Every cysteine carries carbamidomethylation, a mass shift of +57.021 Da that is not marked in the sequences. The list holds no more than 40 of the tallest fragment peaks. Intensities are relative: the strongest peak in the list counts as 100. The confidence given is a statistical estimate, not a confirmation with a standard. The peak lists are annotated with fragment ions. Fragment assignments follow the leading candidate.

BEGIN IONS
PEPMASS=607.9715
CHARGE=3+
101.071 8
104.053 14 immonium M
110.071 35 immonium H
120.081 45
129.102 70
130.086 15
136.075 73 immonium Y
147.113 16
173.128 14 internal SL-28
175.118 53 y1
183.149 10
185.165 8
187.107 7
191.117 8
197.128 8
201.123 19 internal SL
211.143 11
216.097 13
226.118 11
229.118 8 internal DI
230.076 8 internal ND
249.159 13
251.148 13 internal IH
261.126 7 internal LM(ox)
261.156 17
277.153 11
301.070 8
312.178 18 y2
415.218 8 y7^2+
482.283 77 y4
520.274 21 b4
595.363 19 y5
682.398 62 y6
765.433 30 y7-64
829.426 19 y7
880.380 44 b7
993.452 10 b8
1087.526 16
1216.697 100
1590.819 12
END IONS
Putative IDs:
- KYDIMNDLM(ox)SLGIHR (prob. 99%)
PTMs: oxidation on M9
Elemental formula: C78H128N22O24S2
Monoisotopic mass: 1820.8913 Da
Precursor mass error: +0.7 ppm
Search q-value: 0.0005
Residues whose order the peaks leave open: K1-I4, M5-D7, G12-I13

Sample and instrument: The proteins underwent trypsin digestion. MS used: Q Exactive. Peaks come from MaxQuant's processed lists, in which most multiply charged fragments are given as 1+.